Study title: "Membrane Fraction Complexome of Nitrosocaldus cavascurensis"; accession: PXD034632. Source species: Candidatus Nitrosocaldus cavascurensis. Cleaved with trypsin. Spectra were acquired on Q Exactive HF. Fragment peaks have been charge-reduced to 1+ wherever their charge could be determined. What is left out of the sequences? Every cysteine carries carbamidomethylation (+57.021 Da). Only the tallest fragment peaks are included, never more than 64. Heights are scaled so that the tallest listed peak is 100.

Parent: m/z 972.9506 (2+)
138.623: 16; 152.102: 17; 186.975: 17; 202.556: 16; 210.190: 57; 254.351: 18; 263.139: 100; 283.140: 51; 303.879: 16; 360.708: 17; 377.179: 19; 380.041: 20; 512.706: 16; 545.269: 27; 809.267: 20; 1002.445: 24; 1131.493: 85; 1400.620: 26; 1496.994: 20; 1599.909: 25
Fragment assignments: 263.139 (y2) | 283.140 (PAN internal) | 377.179 (y3) | 545.269 (y5) | 1002.445 (b9) | 1131.493 (b10) | 1400.620 (b13)
Proposed sequence: VDSDRTNVDEPATPANPF
How sure: 90%
Other possibilities: n/a
Modified residues: none
Share of listed intensity explained: 55%
Bond coverage: 5 of 17
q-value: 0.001
Organism: Candidatus Nitrosocaldus
Neutral mass: 1943.887 Da
Order taken from the database: V1-D9, P11-T13, P14-A15, P17-F18